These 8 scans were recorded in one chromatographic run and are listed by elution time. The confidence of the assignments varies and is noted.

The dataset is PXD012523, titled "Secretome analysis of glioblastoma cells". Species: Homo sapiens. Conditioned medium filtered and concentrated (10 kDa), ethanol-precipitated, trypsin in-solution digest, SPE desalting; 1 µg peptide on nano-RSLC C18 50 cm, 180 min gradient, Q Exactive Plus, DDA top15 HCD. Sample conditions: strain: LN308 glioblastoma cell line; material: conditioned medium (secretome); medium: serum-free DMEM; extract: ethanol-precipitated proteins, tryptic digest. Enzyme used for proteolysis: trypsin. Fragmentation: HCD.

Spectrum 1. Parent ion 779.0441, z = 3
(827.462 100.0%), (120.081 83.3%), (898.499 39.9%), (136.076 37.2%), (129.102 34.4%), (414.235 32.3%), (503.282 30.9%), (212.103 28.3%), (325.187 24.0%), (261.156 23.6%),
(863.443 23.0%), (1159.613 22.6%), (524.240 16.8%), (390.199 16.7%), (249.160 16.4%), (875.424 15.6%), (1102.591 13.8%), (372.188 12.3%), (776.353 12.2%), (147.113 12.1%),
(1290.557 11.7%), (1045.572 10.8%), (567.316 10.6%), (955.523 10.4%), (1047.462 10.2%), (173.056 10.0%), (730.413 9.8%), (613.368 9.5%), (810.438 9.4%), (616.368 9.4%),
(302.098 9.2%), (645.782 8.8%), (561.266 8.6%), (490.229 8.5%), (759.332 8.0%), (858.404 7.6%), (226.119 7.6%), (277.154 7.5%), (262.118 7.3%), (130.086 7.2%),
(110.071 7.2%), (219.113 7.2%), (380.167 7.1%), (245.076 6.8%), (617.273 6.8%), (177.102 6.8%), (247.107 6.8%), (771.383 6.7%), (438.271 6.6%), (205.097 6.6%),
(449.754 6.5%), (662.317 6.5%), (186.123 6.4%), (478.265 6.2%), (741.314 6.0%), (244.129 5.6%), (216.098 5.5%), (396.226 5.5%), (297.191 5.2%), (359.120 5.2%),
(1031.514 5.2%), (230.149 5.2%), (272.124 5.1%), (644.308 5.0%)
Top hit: [Delta:H(2)C(2)]-YGKDATNVGDEGGFAPNILENK
Conf.: leaning, 80%
Alternatives: other [doubtful, 20%]
Ions assigned: [(147.113, "y1"), (261.156, "y2"), (390.199, "y3"), (503.282, "y4"), (616.368, "y5"), (730.413, "y6"), (827.462, "y7"), (414.235, "y7(2+)"), (898.499, "y8"), (449.754, "y8(2+)"), (1045.572, "y9"), (1102.591, "y10"), (1159.613, "y11"), (247.107, "b2"), (490.229, "b4"), (561.266, "b5"), (662.317, "b6"), (776.353, "b7"), (875.424, "b8"), (524.240, "b10(2+)"), (617.273, "b12(2+)"), (1290.557, "b13"), (645.782, "b13(2+)"), (129.102, "y1-18"), (130.086, "y1-17"), (244.129, "y2-17"), (372.188, "y3-18"), (810.438, "y7-17"), (771.383, "y15-18(2+)"), (644.308, "b6-18"), (759.332, "b7-17"), (380.167, "b7-17(2+)"), (858.404, "b8-17"), (219.113, "a2"), (173.056, "internal GD"), (177.102, "internal GF-28"), (186.123, "internal GK"), (205.097, "internal GF"), (212.103, "internal PN"), (216.098, "internal TN"), (245.076, "internal DE"), (262.118, "internal GGF"), (272.124, "internal VGD"), (302.098, "internal GDE"), (325.187, "internal PNI"), (359.120, "internal GDEG"), (396.226, "internal APNI"), (438.271, "internal PNIL"), (567.316, "internal PNILE"), (120.081, "immonium F"), (136.076, "immonium Y")]

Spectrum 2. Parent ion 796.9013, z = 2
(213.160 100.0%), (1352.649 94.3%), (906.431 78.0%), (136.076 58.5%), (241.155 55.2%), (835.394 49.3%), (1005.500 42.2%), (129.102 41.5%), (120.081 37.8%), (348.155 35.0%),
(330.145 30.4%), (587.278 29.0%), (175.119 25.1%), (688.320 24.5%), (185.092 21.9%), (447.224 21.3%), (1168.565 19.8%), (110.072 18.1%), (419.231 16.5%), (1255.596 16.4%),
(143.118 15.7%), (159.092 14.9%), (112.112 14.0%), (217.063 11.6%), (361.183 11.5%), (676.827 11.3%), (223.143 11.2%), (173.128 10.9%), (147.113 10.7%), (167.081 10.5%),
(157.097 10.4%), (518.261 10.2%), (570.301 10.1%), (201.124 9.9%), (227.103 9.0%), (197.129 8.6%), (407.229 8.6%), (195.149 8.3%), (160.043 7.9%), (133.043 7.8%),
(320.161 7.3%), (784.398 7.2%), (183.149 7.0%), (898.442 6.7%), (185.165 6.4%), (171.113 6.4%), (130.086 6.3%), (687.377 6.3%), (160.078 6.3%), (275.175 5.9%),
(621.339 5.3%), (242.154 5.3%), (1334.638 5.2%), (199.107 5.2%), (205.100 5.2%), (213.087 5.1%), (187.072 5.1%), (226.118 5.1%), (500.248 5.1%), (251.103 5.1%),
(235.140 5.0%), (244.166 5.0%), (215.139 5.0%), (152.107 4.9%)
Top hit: [Delta:H(2)C(2)]-ITPSYVAFTPEGER
Conf.: leaning, 75%
Alternatives: other [doubtful, 25%]
Ions assigned: [(175.119, "y1"), (361.183, "y3"), (587.278, "y5"), (688.320, "y6"), (835.394, "y7"), (906.431, "y8"), (1005.500, "y9"), (1168.565, "y10"), (1255.596, "y11"), (1352.649, "y12"), (676.827, "y12(2+)"), (241.155, "b2"), (687.377, "b6"), (1334.638, "y12-18"), (223.143, "b2-18"), (407.229, "b4-18"), (112.112, "a1"), (213.160, "a2"), (143.118, "internal VA-28"), (157.097, "internal PS-28"), (167.081, "internal PS-18"), (171.113, "internal VA"), (185.092, "internal PS"), (187.072, "internal EG"), (199.107, "internal TP"), (227.103, "internal PE"), (251.103, "internal SY"), (320.161, "internal AFT"), (330.145, "internal PSY-18"), (348.155, "internal PSY"), (419.231, "internal VAFT"), (447.224, "internal PSYV"), (518.261, "internal PSYVA"), (120.081, "immonium F"), (136.076, "immonium Y")]

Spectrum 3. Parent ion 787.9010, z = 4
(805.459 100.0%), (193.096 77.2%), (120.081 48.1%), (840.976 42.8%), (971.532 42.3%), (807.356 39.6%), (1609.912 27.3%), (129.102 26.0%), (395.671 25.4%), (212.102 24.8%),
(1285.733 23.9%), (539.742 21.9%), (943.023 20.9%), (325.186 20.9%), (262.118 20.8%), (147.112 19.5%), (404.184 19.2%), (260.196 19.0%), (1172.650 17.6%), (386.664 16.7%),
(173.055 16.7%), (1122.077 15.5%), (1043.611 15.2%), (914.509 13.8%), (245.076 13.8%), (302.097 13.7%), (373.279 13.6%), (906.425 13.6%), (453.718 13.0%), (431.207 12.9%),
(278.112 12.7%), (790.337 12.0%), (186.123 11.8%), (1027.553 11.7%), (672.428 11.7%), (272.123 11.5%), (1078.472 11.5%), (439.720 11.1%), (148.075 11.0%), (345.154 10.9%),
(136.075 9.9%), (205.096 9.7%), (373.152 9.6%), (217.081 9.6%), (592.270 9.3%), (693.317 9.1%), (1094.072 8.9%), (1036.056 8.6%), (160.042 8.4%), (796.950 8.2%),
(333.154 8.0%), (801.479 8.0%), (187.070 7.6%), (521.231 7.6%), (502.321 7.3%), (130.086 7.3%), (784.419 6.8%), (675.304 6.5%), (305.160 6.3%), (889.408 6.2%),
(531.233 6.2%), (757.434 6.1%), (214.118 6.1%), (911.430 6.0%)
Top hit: [Carbamidomethyl]-YGKDATNVGDEGGFAPNILENKEGLELLK
Conf.: leaning, 65%
Alternatives: other [doubtful, 35%]
Ions assigned: [(147.112, "y1"), (260.196, "y2"), (373.279, "y3"), (502.321, "y4"), (672.428, "y6"), (1043.611, "y9"), (1172.650, "y10"), (1285.733, "y11"), (1609.912, "y14"), (805.459, "y14(2+)"), (840.976, "y15(2+)"), (914.509, "y16(2+)"), (943.023, "y17(2+)"), (971.532, "y18(2+)"), (1036.056, "y19(2+)"), (1122.077, "y21(2+)"), (278.112, "b2"), (521.231, "b4"), (592.270, "b5"), (693.317, "b6"), (807.356, "b7"), (404.184, "b7(2+)"), (906.425, "b8"), (453.718, "b8(2+)"), (1078.472, "b10"), (539.742, "b10(2+)"), (129.102, "y1-18"), (130.086, "y1-17"), (796.950, "y14-17(2+)"), (675.304, "b6-18"), (790.337, "b7-17"), (395.671, "b7-17(2+)"), (889.408, "b8-17"), (531.233, "b10-17(2+)"), (193.096, "a1"), (173.055, "internal GD"), (186.123, "internal GK"), (187.070, "internal DA"), (205.096, "internal GF"), (212.102, "internal PN"), (214.118, "internal NV"), (217.081, "internal DE-28"), (245.076, "internal DE"), (262.118, "internal GGF"), (272.123, "internal VGD"), (302.097, "internal GDE"), (325.186, "internal PNI"), (333.154, "internal GGFA"), (120.081, "immonium F"), (136.075, "immonium Y")]

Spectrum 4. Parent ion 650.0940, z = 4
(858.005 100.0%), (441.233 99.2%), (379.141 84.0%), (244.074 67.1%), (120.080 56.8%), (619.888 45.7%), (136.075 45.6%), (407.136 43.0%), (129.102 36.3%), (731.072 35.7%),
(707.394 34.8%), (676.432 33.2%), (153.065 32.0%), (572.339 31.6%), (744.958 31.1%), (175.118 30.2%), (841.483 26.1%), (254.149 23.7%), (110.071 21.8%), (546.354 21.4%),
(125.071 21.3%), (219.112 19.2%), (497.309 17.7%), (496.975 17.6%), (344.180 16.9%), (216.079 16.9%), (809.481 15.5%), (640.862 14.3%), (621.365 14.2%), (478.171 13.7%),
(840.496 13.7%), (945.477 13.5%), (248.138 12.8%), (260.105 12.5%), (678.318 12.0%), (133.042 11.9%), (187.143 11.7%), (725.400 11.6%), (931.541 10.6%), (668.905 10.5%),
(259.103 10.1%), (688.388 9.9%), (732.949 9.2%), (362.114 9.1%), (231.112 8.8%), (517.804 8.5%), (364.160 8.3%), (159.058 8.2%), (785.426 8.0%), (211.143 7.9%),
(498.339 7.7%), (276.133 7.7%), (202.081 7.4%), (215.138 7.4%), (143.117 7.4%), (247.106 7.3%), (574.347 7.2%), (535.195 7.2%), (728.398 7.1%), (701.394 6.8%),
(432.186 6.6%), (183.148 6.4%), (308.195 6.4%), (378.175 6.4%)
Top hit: [Delta:H(2)C(2)]-C[Carbamidomethyl]GYAGSNFPEHIFPALVGRPIIR
Conf.: fairly confident, 90%
Share of listed intensity explained: 64%
Ions assigned: [(175.118, "y1"), (498.339, "y4"), (546.354, "y10(2+)"), (619.888, "y11(2+)"), (676.432, "y12(2+)"), (744.958, "y13(2+)"), (496.975, "y13(3+)"), (809.481, "y14(2+)"), (858.005, "y15(2+)"), (572.339, "y15(3+)"), (931.541, "y16(2+)"), (621.365, "y16(3+)"), (688.388, "y18(3+)"), (707.394, "y19(3+)"), (731.072, "y20(3+)"), (785.426, "y21(3+)"), (244.074, "b2"), (407.136, "b3"), (478.171, "b4"), (535.195, "b5"), (159.058, "a1"), (216.079, "a2"), (379.141, "a3"), (183.148, "internal PI-28"), (202.081, "internal SN"), (211.143, "internal PI"), (259.103, "internal GSN"), (364.160, "internal PEH"), (110.071, "immonium H"), (120.080, "immonium F"), (133.042, "immonium C(cam)"), (136.075, "immonium Y"), (497.309, "y13(3+) M+1")]

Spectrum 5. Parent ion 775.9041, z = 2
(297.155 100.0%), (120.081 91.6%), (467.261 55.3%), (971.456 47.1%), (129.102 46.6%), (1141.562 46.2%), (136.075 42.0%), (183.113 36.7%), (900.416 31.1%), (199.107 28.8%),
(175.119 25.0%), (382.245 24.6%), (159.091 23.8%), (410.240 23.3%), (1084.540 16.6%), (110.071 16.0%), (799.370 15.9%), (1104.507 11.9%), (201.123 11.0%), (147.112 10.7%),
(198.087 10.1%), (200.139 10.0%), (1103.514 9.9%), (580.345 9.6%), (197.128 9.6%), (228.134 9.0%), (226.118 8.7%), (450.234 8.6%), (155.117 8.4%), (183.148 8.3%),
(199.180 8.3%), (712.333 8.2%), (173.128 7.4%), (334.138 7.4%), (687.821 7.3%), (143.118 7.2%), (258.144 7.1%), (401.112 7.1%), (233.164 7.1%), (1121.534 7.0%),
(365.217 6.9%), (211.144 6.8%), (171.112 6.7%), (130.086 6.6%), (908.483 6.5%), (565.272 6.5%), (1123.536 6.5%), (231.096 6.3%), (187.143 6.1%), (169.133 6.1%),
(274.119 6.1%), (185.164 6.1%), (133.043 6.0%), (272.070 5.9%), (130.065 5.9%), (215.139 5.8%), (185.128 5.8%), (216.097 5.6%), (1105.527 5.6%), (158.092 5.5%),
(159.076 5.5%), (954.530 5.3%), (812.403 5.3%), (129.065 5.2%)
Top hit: [Delta:H(2)C(2)]-VGNLGLATSFFNER
Conf.: fairly confident, 90%
Share of listed intensity explained: 59%
Ions assigned: [(175.119, "y1"), (565.272, "y4"), (712.333, "y5"), (799.370, "y6"), (900.416, "y7"), (971.456, "y8"), (1084.540, "y9"), (1141.562, "y10"), (183.113, "b2"), (297.155, "b3"), (410.240, "b4"), (467.261, "b5"), (580.345, "b6"), (158.092, "y1-17"), (450.234, "b5-17"), (155.117, "a2"), (382.245, "a4"), (143.118, "internal LG-28"), (171.112, "internal LG"), (185.128, "internal LA"), (200.139, "internal NL-28"), (228.134, "internal NL"), (120.081, "immonium F")]

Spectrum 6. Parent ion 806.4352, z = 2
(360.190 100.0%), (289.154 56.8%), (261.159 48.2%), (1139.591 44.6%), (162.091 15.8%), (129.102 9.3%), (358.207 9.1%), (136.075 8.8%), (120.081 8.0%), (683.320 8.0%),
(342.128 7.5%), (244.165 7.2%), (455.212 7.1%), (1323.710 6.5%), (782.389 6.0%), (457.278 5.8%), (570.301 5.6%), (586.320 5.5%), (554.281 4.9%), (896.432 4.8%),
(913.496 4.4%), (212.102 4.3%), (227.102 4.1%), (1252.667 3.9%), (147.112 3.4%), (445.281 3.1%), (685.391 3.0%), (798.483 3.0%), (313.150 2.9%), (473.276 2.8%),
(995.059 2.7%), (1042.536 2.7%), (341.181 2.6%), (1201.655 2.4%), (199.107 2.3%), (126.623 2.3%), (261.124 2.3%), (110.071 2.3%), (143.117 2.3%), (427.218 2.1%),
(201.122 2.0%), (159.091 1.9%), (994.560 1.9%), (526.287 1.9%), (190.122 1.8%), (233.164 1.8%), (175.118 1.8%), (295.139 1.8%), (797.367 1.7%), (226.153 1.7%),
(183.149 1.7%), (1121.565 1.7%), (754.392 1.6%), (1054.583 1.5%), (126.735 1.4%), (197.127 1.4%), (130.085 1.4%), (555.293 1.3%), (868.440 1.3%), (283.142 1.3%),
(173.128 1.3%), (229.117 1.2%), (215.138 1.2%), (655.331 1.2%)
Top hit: [Delta:H(2)C(2)]-VYALPEDLVEVNPK
Conf.: leaning, 80%
Alternatives: other [doubtful, 20%]
Ions assigned: [(147.112, "y1"), (244.165, "y2"), (358.207, "y3"), (457.278, "y4"), (586.320, "y5"), (685.391, "y6"), (913.496, "y8"), (1042.536, "y9"), (1139.591, "y10"), (570.301, "y10(2+)"), (1252.667, "y11"), (1323.710, "y12"), (289.154, "b2"), (360.190, "b3"), (473.276, "b4"), (129.102, "y1-18"), (130.085, "y1-17"), (226.153, "y2-18"), (341.181, "y3-17"), (261.159, "a2"), (445.281, "a4"), (199.107, "internal PE-28"), (201.122, "internal DL-28"), (212.102, "internal NP"), (227.102, "internal PE"), (229.117, "internal DL"), (342.128, "internal PED"), (455.212, "internal LPED"), (554.281, "internal PEDLV"), (683.320, "internal PEDLVE"), (136.075, "immonium Y")]

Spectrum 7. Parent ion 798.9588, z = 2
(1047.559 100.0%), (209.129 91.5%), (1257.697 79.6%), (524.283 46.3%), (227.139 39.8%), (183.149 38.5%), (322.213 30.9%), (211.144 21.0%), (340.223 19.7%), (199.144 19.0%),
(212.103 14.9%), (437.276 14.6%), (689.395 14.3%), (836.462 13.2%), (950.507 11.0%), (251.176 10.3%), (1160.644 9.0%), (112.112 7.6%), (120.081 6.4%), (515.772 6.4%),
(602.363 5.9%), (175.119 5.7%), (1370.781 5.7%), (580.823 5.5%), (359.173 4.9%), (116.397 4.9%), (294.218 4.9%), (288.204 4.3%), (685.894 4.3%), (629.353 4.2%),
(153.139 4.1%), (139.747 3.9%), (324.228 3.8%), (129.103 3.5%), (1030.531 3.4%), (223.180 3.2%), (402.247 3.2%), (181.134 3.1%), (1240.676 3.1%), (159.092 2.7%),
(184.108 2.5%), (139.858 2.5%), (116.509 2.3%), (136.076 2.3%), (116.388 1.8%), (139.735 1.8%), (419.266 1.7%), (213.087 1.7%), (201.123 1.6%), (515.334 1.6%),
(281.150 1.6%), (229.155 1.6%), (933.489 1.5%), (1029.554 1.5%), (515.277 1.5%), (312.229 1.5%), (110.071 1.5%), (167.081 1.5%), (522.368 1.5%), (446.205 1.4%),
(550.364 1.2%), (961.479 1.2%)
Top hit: [Delta:H(2)C(2)]-ISLPLPNFSSLNLR
Conf.: fairly confident, 85%
Alternatives: other [doubtful, 15%]
Share of listed intensity explained: 92%
Ions assigned: [(175.119, "y1"), (288.204, "y2"), (402.247, "y3"), (515.334, "y4"), (602.363, "y5"), (689.395, "y6"), (836.462, "y7"), (950.507, "y8"), (1047.559, "y9"), (524.283, "y9(2+)"), (1160.644, "y10"), (580.823, "y10(2+)"), (1257.697, "y11"), (629.353, "y11(2+)"), (1370.781, "y12"), (685.894, "y12(2+)"), (227.139, "b2"), (340.223, "b3"), (437.276, "b4"), (550.364, "b5"), (933.489, "y8-17"), (1029.554, "y9-18"), (1030.531, "y9-17"), (515.277, "y9-18(2+)"), (515.772, "y9-17(2+)"), (1240.676, "y11-17"), (209.129, "b2-18"), (322.213, "b3-18"), (419.266, "b4-18"), (112.112, "a1"), (199.144, "a2"), (312.229, "a3"), (522.368, "a5"), (183.149, "internal LP-28"), (184.108, "internal PN-28"), (201.123, "internal SL"), (211.144, "internal LP"), (212.103, "internal PN"), (324.228, "internal LPL"), (359.173, "internal PNF"), (446.205, "internal PNFS"), (120.081, "immonium F")]

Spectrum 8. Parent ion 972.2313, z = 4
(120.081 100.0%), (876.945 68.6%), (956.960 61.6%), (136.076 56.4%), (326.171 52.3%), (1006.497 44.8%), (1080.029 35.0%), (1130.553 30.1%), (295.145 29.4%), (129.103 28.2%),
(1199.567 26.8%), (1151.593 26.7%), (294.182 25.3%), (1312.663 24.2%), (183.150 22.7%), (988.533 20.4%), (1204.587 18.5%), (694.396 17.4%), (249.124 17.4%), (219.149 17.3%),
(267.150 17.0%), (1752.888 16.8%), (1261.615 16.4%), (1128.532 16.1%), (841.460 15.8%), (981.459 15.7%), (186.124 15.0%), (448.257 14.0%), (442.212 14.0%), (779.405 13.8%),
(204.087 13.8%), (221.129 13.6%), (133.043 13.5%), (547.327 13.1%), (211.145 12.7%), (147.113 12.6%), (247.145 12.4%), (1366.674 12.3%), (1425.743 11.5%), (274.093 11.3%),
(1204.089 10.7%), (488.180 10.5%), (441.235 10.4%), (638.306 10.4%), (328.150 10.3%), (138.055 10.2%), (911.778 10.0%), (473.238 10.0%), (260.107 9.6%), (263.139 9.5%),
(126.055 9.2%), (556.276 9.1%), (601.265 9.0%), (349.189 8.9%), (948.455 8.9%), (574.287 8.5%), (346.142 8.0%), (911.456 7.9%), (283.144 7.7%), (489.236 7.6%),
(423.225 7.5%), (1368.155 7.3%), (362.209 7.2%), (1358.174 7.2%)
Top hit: GKYVVFFFYPLDFTFVC[Carbamidomethyl]PTEIIAFSDRAEEFK isolated at M+3
Conf.: fairly confident, 90%
Share of listed intensity explained: 92%
Ions assigned: [(147.113, "y1"), (294.182, "y2"), (423.225, "y3"), (779.405, "y6"), (981.459, "y8"), (1128.532, "y9"), (1199.567, "y10"), (1312.663, "y11"), (1425.743, "y12"), (1752.888, "y15"), (876.945, "y15(2+)"), (956.960, "y16(2+)"), (638.306, "y16(3+)"), (1006.497, "y17(2+)"), (1080.029, "y18(2+)"), (1130.553, "y19(2+)"), (1204.089, "y20(2+)"), (1261.615, "y21(2+)"), (1366.674, "y23(2+)"), (911.456, "y23(3+)"), (186.124, "b2"), (349.189, "b3"), (448.257, "b4"), (547.327, "b5"), (694.396, "b6"), (841.460, "b7"), (988.533, "b8"), (1151.593, "b9"), (129.103, "y1-18"), (948.455, "y16-17(2+)"), (183.150, "internal PL-28"), (211.145, "internal PL"), (219.149, "internal VF-28"), (221.129, "internal FT-28"), (247.145, "internal VF"), (249.124, "internal FT"), (260.107, "internal VC[Carbamidomethyl]"), (263.139, "internal YV"), (267.150, "internal FF-28"), (295.145, "internal FF"), (326.171, "internal PLD"), (328.150, "internal PTE"), (362.209, "internal YVV"), (441.235, "internal PTEI"), (442.212, "internal FFF"), (473.238, "internal PLDF"), (488.180, "internal C[Carbamidomethyl]PTE"), (489.236, "internal YPLD"), (574.287, "internal PLDFT"), (120.081, "immonium F"), (133.043, "immonium C(cam)"), (136.076, "immonium Y"), (1204.587, "y20(2+) M+1")]